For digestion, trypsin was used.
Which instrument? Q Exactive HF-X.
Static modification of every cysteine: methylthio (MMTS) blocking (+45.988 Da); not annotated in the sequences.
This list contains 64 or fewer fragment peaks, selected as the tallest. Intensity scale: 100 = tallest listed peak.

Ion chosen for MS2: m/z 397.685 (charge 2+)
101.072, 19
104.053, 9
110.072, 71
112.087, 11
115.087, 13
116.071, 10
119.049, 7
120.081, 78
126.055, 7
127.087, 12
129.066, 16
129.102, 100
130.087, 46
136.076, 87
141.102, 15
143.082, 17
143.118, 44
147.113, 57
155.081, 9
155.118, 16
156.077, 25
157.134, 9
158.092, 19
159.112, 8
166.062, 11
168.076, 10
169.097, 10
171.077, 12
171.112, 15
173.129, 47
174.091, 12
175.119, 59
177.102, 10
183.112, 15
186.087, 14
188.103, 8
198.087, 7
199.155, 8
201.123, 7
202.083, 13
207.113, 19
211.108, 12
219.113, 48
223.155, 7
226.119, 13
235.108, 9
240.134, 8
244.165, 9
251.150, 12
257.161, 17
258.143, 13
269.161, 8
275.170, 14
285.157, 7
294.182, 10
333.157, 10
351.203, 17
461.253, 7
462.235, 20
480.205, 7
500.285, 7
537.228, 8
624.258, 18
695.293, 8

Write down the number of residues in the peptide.
Peptide length = 8 residues.

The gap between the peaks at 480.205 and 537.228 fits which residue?
Observed difference: 57.023. Matching residue: glycine (G). Residue mass: 57.021.

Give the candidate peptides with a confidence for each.
VASGGCVR (firm)

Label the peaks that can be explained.
112.087 is imm(R-17); 143.118 is a2; 158.092 is y1-17; 171.112 is b2; 175.119 is y1; 240.134 is b3-18; 257.161 is y2-17; 258.143 is b3; 480.205 is y4; 537.228 is y5; 624.258 is y6; 695.293 is y7

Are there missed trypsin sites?
No missed sites.

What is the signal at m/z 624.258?
The peak at m/z 624.258 is the ion y6, which here means the last 6 residues (SGGCVR), charge 1+.